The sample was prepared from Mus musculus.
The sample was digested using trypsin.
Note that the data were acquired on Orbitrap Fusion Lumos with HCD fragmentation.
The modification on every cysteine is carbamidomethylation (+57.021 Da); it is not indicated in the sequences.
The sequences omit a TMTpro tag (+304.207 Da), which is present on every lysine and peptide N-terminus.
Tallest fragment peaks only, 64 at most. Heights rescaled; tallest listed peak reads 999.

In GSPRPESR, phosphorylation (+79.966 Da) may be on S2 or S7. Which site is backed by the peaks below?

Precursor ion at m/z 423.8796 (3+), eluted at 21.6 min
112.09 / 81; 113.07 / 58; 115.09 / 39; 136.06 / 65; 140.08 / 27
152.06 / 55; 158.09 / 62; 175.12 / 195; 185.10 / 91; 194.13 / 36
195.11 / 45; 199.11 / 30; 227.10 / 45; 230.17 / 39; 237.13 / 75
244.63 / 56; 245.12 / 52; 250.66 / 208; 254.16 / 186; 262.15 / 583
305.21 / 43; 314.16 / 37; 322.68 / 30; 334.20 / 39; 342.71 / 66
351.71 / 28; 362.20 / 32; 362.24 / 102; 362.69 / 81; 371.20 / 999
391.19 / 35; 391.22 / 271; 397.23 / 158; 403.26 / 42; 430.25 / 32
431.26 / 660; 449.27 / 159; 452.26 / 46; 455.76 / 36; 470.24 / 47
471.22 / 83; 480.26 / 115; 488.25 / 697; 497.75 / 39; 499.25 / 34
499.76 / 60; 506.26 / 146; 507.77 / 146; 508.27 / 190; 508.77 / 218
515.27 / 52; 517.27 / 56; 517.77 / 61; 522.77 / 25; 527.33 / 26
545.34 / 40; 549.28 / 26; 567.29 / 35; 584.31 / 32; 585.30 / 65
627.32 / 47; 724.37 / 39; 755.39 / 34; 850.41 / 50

The peptide is GS(+79.97)PRPESR, with the modification on S2. Localization to S2 is in line with y2 at 262.15, y6^2 at 371.20 and y4 at 488.25; localization to S7 is not.

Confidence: 99%
Fragment matches:
imm(R-17) 112.09
y1-17 158.09
y1 175.12
internal PE-28 199.11
internal PE 227.10
y4^2 244.63
y2-17 245.12
internal PR 254.16
y2 262.15
cleaved tag 305.21
y5-17^2 314.16
y5^2 322.68
b4-98^2 342.71
y6-18^2 362.20
b1 362.24
y6-17^2 362.69
y6^2 371.20
y3 391.19
precursor-98^3 391.22
b2-98 431.26
b6-98^2 455.76
y4-18 470.24
y4-17 471.22
internal PRPE 480.26
y4 488.25
internal PRPES 567.29
y5-17 627.32
y6-17 724.37